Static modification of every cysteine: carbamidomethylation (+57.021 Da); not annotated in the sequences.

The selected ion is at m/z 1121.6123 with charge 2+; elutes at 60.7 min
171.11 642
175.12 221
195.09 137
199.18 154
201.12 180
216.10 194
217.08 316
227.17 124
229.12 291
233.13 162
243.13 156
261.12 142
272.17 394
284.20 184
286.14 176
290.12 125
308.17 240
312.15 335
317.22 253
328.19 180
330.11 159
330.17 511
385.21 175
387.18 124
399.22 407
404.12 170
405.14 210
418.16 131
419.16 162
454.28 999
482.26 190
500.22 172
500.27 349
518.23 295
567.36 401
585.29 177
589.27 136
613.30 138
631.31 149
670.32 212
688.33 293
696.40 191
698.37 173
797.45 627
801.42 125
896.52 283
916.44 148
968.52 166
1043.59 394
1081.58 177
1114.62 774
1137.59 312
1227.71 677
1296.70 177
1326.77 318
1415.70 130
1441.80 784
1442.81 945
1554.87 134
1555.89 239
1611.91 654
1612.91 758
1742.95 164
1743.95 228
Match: AVLDTMGIDVIAFVTEIHGIK (prob. 99%)
Modified residues: none
Theoretical neutral mass: 2241.2079 Da
Error: +1.0 ppm
Bonds covered: 17 of 20
Protein: Chorismate synthase (aroC, A3DDD8)
Species: Acetivibrio thermocellus
Residues whose order the peaks leave open: A1-V2, G19-K21
Ion assignments:
171.11 642 b2
175.12 221 none
195.09 137 internal-HG
199.18 154 none
201.12 180 internal-VT
216.10 194 none
217.08 316 internal-DT
227.17 124 none
229.12 291 internal-LD
233.13 162 none
243.13 156 internal-EI
261.12 142 none
272.17 394 none
284.20 184 b3
286.14 176 internal-GID
290.12 125 internal-TMG
308.17 240 internal-IHG
312.15 335 internal-LDT-H2O
317.22 253 y3
328.19 180 internal-VLD
330.11 159 none
330.17 511 internal-LDT
385.21 175 internal-GIDV
387.18 124 none
399.22 407 b4
404.12 170 none
405.14 210 internal-DTMG
418.16 131 none
419.16 162 none
454.28 999 y4
482.26 190 b5-H2O
500.22 172 none
500.27 349 b5
518.23 295 none
567.36 401 y5
585.29 177 none
589.27 136 none
613.30 138 b6-H2O
631.31 149 b6
670.32 212 b7-H2O
688.33 293 b7
696.40 191 y6
698.37 173 none
797.45 627 y7
801.42 125 b8
896.52 283 y8
916.44 148 b9
968.52 166 none
1043.59 394 y9
1081.58 177 none
1114.62 774 y10
1137.59 312 none
1227.71 677 y11
1296.70 177 none
1326.77 318 y12
1415.70 130 none
1441.80 784 y13
1442.81 945 y13 isotope
1554.87 134 y14
1555.89 239 none
1611.91 654 y15
1612.91 758 y15 isotope
1742.95 164 y16
1743.95 228 y16 isotope

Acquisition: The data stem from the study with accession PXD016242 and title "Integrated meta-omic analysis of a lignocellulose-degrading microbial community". The digest was prepared with trypsin. Spectra were acquired by HCD fragmentation; the instrument was Q Exactive.